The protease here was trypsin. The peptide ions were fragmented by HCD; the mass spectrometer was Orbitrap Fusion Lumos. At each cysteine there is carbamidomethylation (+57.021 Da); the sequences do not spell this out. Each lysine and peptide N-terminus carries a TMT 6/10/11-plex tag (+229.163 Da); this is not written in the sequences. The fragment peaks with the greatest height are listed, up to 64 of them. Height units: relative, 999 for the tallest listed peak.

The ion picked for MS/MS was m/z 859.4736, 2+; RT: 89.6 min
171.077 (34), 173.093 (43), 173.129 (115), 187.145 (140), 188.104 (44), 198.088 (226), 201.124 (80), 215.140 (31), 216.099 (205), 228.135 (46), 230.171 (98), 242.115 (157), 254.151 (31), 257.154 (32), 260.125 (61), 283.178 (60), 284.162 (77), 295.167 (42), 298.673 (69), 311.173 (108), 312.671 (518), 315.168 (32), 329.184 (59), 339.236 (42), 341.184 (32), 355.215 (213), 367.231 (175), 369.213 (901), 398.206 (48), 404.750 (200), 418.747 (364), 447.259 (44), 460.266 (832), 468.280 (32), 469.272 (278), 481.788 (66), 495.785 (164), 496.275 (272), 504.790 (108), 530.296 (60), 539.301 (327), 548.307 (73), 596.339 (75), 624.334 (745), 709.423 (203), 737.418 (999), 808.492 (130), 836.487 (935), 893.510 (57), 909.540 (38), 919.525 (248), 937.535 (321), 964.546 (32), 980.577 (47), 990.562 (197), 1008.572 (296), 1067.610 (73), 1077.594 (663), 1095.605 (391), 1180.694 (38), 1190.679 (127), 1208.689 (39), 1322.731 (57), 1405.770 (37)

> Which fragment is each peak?
mz,ion
295.167,y2 +IY
367.231,b1 +H
496.275,b2 +E
624.334,b3 +Q
737.418,b4 +L
836.487,b5 +V
937.535,b6 +T
469.272,b6++
1008.572,b7 +A
504.790,b7++
1095.605,b8 +S
548.307,b8++
1208.689,b9 +I
1322.731,b10 +N
919.525,b6-H2O
460.266,b6-H2O++
990.562,b7-H2O
495.785,b7-H2O++
1077.594,b8-H2O
539.301,b8-H2O++
1190.679,b9-H2O
1405.770,b11-H2O
339.236,a1
468.280,a2
596.339,a3
709.423,a4
808.492,a5
909.540,a6
980.577,a7
1067.610,a8
1180.694,a9
173.093,internal TA
173.129,internal VT-CO
187.145,internal TI-CO
188.104,internal NT-CO
198.088,internal NT-H2O
201.124,internal VT
215.140,internal TI
216.099,internal NT
228.135,internal IN
242.115,internal TAS-H2O
260.125,internal TAS
311.173,internal INT-H2O
315.168,internal SIN
329.184,internal INT
230.171,intact tag

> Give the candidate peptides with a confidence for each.
HEQLVTASINTIY (confidence 0.99)

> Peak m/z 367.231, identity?
The signal at m/z 367.231 corresponds to b1, namely the first residue (H), charge 1+.